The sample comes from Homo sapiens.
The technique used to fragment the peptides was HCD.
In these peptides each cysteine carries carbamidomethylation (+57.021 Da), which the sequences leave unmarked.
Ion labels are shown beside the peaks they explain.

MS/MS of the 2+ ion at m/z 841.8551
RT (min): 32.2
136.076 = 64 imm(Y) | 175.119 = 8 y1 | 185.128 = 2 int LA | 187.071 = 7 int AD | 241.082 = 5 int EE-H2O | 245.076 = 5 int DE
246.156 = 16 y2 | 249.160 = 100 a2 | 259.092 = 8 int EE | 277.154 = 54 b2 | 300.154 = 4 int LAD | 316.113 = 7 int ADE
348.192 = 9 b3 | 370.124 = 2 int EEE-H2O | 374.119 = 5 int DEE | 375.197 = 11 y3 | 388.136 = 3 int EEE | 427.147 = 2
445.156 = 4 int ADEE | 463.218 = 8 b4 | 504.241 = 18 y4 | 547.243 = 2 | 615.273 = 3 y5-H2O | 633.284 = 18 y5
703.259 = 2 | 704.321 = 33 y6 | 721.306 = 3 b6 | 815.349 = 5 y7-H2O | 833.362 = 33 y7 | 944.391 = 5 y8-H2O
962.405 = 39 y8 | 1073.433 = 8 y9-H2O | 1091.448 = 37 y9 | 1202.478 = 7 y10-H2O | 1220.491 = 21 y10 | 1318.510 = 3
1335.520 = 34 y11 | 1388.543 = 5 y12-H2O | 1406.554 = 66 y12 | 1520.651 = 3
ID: YLADEEEEAEEEAR
Est. probability: 99%
Modified residues: none | Formula: C69H103N17O32 | Bonds covered: 12 of 13 | Protein match: Protein ATP1B4 (ATP1B4, Q9UN42) | Residues: 31-44 | Measured neutral mass: 1681.696 Da | Order not shown by the fragments: Y1-L2